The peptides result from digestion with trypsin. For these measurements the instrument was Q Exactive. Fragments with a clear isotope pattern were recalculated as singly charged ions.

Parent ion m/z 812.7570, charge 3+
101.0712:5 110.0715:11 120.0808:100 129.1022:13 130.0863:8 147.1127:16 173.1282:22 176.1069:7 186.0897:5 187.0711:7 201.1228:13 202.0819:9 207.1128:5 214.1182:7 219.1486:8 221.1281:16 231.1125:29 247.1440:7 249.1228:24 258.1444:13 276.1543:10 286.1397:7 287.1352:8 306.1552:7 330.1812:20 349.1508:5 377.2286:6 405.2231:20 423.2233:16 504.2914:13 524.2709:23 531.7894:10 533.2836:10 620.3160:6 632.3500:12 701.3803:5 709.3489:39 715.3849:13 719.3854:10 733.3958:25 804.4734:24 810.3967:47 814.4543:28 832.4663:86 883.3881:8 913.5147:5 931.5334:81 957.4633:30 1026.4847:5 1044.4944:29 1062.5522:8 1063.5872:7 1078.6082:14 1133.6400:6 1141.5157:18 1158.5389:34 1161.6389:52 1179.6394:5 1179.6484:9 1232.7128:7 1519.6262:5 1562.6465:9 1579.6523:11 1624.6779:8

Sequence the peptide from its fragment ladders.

The precursor at m/z 812.7570 with charge 3+ has a neutral mass of 2435.249 Da.

Take water plus a proton (19.018) as the start and read the y series from the C-terminus:
y1 147.1127: +128.0949 = K
y2 276.1543: +129.0416 = E
y3 423.2233: +147.0690 = F
y4 524.2709: +101.0476 = T
y6 709.3489: +185.0780 = a gap (could be A + N, or G + Q, in either order)
y7 810.3967: +101.0478 = T
y8 957.4633: +147.0666 = F
y9 1044.4944: +87.0311 = S
y10 1158.5389: +114.0445 = N
Difference between MH+ and the last y ion: 1277.72 = residues not identified by this step

b ladder (N-terminus first), start = proton (1.007):
b 405.2231: +404.2158 = residues not identified by this step
b 504.2914: +99.0683 = V
b 632.3500: +128.0586 = Q
b 719.3854: +87.0354 = S
b 832.4663: +113.0809 = L/I
b 931.5334: +99.0671 = V
b 1078.6082: +147.0748 = F
b 1179.6484: +101.0402 = T

Between the cleavages of b 1179.6484 and y 1158.5389, by the precursor mass: 99.08 = V

From these steps alone: <404.2158>VQSLVFTVNSFT<185.0780>TFEK. Any L could be I.

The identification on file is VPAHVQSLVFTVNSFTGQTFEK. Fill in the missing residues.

VPAH accounts for the 404.2158 gap (calc. 404.217).
GQ accounts for the 185.0780 gap (calc. 185.080).
Whole peptide: calculated 2435.249 Da, measured 2435.249.

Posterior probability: 99%
Peaks accounted for: 101.0712 [Imm-Q]; 110.0715 [Imm-H]; 120.0808 [Imm-F]; 129.1022 [y1-H2O]; 130.0863 [y1-NH3]; 147.1127 [y1]; 173.1282 [int SL-CO]; 201.1228 [int SL]; 202.0819 [int NS]; 214.1182 [int VN]; 219.1486 [int VF-CO]; 221.1281 [int FT-CO]; 231.1125 [int FT-H2O]; 247.1440 [int VF]; 249.1228 [int FT]; 258.1444 [y2-H2O]; 276.1543 [y2]; 287.1352 [int TGQ]; 306.1552 [int PAH]; 349.1508 [int NSF]; 377.2286 [a4]; 405.2231 [b4]; 423.2233 [y3]; 504.2914 [b5]; 524.2709 [y4]; 533.2836 [int PAHVQ]; 620.3160 [int PAHVQS]; 632.3500 [b6]; 709.3489 [y6]; 719.3854 [b7]; 804.4734 [a8]; 810.3967 [y7]; 814.4543 [b8-H2O]; 832.4663 [b8]; 913.5147 [b9-H2O]; 931.5334 [b9]; 957.4633 [y8]; 1026.4847 [y9-H2O]; 1044.4944 [y9]; 1078.6082 [b10]; 1141.5157 [y10-NH3]; 1158.5389 [y10]; 1161.6389 [b11-H2O]; 1179.6484 [b11]